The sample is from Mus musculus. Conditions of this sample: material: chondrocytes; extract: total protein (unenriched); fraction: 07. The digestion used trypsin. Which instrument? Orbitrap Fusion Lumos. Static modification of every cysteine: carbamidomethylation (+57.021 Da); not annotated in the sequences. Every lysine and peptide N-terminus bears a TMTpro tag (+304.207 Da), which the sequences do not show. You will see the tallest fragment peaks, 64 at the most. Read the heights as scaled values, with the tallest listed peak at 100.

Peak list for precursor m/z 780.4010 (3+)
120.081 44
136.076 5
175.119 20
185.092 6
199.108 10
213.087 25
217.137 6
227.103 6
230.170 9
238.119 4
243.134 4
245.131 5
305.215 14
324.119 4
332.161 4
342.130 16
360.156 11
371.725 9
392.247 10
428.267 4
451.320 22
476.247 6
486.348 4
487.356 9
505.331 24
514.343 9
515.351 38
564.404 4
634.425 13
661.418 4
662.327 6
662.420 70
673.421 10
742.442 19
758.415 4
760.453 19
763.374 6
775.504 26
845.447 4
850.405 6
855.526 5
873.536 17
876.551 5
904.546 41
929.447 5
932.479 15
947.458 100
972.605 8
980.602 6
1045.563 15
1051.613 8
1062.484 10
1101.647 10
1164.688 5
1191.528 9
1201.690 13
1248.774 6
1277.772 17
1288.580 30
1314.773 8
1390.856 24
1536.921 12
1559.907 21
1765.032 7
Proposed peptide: PLFLEFPEDPSTWSVDR (confidence 99%)
Theoretical neutral mass: 2338.1806 Da | Precursor error: +0.2 ppm | Share of listed intensity explained: 59% | Source protein: Lysosomal alpha-glucosidase (Gaa, P70699) | Position in protein: 726-742 | Order not fixed by the main ion series: P1-L2, S14-D16
Assignments: y1 175.12; y4 476.25; y5 662.33; y6 763.37; y7 850.41; y8 947.46; y9 1062.48; y10 1191.53; y11 1288.58; b2 515.35; b3 662.42; b4 775.50; b5 904.55; b6 1051.61; y8-18 929.45; a2 487.36; a3 634.43; a5 876.55; internal-PS 185.09; internal-PE-28 199.11; internal-DP 213.09; internal-PE 227.10; internal-LE 243.13; internal-PED-18 324.12; internal-PED 342.13; immonium F 120.08; tag ion 305.22